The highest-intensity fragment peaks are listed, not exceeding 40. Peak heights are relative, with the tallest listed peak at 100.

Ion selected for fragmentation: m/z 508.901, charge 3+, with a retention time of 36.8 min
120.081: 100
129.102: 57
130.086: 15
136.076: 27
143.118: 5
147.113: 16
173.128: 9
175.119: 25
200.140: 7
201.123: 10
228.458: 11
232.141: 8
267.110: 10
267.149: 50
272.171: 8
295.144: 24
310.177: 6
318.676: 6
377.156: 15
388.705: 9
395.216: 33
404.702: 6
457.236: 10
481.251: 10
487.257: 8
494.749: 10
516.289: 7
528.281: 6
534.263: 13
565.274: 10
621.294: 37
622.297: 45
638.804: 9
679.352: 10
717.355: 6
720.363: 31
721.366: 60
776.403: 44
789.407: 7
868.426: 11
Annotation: 120.08 = F immonium | 776.40 = y6 | 136.08 = Y immonium | 175.12 = y1 | 679.35 = y5 | 565.27 = y9++ | 457.24 = y7++ | 388.71 = y6++ | 638.80 = y10++ | 516.29 = y4
Best hit: M(+15.99)TFSEHPYNNLR
How sure: 99%
PTMs: oxidation on M1
Calculated mass: 1523.6827 Da
Intensity explained: 32%
Bonds covered: 7 of 11
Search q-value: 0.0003
Stretches of unproven order: M1-T2, S4-E5, N9-L11

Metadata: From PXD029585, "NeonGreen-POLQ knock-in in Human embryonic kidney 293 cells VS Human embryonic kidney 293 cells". The sample is from Homo sapiens. Recorded for this sample: strain: HEK-293T; material: nuclear extract; extract: mNeonGreen-Trap immunoprecipitation. Proteolytic enzyme: trypsin. These are HCD spectra acquired on Orbitrap Exploris 480.